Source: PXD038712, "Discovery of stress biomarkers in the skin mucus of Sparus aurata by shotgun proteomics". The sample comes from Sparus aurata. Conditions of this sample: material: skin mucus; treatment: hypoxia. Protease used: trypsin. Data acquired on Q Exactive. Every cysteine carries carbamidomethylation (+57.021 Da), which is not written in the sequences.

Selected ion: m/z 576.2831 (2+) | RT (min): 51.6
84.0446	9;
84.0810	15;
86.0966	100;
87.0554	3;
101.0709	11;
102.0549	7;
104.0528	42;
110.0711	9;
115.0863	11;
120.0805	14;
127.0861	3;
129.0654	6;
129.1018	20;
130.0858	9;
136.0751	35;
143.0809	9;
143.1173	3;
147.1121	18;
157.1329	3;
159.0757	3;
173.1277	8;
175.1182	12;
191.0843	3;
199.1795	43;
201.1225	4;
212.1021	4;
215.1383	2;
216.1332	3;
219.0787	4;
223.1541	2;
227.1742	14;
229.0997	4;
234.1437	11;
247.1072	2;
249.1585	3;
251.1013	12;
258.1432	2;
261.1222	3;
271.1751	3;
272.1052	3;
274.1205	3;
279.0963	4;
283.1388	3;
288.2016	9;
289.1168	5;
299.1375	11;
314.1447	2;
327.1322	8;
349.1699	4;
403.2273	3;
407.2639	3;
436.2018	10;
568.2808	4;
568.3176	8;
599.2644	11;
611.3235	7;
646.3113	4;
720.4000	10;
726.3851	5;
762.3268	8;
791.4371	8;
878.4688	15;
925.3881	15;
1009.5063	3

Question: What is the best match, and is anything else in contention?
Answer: IIYYYSDSK
Assignment confidence: confident, 99%

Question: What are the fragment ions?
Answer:
84.0810,imm K-NH3
86.0966,imm L/I
129.1018,y1-H2O
130.0858,y1-NH3
136.0751,imm Y
147.1121,y1
199.1795,a2
216.1332,y2-H2O
227.1742,b2
234.1437,y2
251.1013,int YS
299.1375,int YY-CO
327.1322,int YY
349.1699,y3
436.2018,y4
599.2644,y5
762.3268,y6
925.3881,y7
Further peaks fit a co-eluting peptide: AAMSAGQQFIK, 2+, precursor 576.30. Ions: b2 143.0809, b3 274.1205, y3 407.2639, y6 720.4000, y7 791.4371, y8 878.4688, y9 1009.5063